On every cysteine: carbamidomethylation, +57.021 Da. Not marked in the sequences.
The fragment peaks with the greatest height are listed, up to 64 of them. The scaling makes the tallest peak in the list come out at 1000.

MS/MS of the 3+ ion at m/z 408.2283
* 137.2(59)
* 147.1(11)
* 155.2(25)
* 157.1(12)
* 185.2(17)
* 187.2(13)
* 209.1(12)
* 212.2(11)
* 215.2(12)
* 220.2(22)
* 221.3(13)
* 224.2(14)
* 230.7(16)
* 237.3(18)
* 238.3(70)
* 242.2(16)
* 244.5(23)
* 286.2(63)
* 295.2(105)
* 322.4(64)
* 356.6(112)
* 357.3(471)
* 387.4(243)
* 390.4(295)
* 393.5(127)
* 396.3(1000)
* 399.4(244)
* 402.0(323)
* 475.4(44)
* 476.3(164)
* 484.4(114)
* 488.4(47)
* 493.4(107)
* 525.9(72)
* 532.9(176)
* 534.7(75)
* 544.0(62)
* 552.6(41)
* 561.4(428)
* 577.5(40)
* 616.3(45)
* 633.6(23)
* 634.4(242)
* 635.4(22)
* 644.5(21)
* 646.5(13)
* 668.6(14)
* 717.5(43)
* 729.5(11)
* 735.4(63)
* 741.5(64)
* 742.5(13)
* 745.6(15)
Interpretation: TK[+8.0142]HLTGTFSSK[+8.0142] (confidence 0.99)
PTMs: a heavy SILAC label on K2 and a heavy SILAC label on K11
Molecular formula: C41[13C]12H87N11[15N]4O17
Theoretical neutral mass: 1221.6688 Da
Intensity explained: 46%
Cleavages seen: 7 of 10
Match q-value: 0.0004
Protein's organism: Staphylococcus aureus
Residues the ladder does not order: H3-L4, F8-S10
Fragment assignments:
137.2 y1-18
155.2 y1
220.2 b2-18
238.3 b2
286.2 b5-18^2+
295.2 b5^2+
357.3 b3-18 or b10^3+
402.0 precursor-18^3+
476.3 y4
484.4 y9-18^2+
488.4 b4
493.4 y9^2+
525.9 b10-18^2+
561.4 y10^2+
577.5 y5
634.4 y6
635.4 y6 M+1
717.5 y7-18
735.4 y7

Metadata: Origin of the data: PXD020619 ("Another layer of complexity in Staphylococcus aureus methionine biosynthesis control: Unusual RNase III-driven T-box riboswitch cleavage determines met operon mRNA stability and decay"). The analysed material came from Staphylococcus aureus subsp. aureus str. Newman. The sample: strain: Newman; material: cells; medium: chemically defined medium without methionine; treatment: methionine addition after methionine deprivation; dose: 10 mM methionine. The proteins were cleaved with trypsin. Expect fragment mass errors of up to 0.5 m/z.